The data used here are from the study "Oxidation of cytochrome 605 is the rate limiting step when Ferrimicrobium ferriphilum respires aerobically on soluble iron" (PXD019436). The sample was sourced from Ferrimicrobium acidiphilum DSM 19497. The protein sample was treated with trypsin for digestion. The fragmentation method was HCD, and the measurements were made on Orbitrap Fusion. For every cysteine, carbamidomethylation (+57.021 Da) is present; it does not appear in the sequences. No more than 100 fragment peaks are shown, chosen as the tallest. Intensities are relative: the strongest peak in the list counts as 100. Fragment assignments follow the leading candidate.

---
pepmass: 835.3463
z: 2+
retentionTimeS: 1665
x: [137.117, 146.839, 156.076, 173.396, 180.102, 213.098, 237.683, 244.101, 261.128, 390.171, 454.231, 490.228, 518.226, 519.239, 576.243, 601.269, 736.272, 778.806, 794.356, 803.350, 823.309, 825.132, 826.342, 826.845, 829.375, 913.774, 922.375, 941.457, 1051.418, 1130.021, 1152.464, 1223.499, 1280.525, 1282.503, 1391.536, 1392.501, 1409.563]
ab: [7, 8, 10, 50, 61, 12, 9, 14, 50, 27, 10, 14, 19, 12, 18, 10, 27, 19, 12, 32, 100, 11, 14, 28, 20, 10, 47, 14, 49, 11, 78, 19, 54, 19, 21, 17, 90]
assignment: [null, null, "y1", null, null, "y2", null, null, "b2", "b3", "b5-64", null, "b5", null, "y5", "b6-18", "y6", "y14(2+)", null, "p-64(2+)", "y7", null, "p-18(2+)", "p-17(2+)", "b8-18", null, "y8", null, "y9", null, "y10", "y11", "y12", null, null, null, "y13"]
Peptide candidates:
* LM(+15.99)EGATEVSCSEFGH	99%
Chemical formula: C68H104N18O27S2; Precursor mass error: +1.2 ppm; Share of listed intensity explained: 72%; Backbone bonds with an ion: 12 of 14; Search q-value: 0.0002; Organism: Ferrimicrobium acidiphilum; Precursor neutral mass: 1668.678 Da